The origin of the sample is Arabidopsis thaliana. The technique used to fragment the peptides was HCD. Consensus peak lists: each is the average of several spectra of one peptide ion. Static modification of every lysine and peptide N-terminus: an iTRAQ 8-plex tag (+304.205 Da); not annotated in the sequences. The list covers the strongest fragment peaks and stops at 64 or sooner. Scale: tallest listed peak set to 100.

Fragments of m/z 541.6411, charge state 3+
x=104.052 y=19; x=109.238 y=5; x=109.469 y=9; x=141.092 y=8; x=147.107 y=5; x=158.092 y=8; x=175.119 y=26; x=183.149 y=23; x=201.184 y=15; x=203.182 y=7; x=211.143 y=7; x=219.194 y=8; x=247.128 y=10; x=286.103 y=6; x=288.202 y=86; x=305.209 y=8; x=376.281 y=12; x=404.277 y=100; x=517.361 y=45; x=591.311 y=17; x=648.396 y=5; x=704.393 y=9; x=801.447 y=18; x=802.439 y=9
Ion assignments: Imm-M at 104.052; y1-NH3 at 158.092; y1 at 175.119; internal PL-CO at 183.149; internal PL at 211.143; y2 at 288.202; intact tag at 305.209; a1 at 376.281; b1 at 404.277; b2 at 517.361; y5 at 591.311; b3 at 648.396; y6 at 704.393; y7 at 801.447; y7 isotope at 802.439
Putative peptide: VIMSSPLSTDLR (very strong)
Monoisotopic mass: 1621.9016 Da
Bond coverage: 8 of 11
Protein's organism: Arabidopsis thaliana
Order not shown by the fragments: S8-D10